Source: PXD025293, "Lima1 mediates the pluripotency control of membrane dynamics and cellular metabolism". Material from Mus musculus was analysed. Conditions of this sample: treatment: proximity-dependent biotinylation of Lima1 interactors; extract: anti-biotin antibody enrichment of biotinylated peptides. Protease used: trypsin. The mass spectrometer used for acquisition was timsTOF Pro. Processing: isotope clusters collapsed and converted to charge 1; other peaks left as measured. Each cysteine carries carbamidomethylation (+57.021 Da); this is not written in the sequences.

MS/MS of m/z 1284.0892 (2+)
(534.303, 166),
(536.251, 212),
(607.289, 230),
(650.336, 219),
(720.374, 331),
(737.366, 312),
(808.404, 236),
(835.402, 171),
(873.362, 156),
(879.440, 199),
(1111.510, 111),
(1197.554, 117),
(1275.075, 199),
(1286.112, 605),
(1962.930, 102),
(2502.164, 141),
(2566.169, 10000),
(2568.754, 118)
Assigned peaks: none made
Leading candidate: unknown
Measured neutral mass: 2566.164 Da